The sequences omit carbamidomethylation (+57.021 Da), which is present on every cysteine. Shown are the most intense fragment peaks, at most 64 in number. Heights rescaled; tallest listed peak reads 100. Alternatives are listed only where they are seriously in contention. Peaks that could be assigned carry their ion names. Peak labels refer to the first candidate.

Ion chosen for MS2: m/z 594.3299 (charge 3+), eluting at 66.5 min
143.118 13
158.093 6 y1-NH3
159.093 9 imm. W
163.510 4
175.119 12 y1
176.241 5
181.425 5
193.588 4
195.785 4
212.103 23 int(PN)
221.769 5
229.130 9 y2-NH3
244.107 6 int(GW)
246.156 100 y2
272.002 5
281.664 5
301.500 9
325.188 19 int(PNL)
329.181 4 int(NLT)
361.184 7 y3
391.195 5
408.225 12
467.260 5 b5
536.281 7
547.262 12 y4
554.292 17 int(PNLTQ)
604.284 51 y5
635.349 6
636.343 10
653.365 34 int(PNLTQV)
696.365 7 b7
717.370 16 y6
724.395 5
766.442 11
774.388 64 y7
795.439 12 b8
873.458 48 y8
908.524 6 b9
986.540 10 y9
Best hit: AAPNLTQVLVGLGWDAR [firm, 99%]
Formula: C80H129N23O23
Mass error: +2.6 ppm
Bonds covered: 11 of 16
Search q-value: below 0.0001
Protein: TerD family protein (OGH68_10695, A0ABY6I595)

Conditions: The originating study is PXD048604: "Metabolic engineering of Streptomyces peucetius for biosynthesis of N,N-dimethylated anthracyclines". Species: Streptomyces peucetius subsp. caesius. Protein digestion was performed with trypsin. How were the spectra acquired? On Q Exactive HF, using HCD.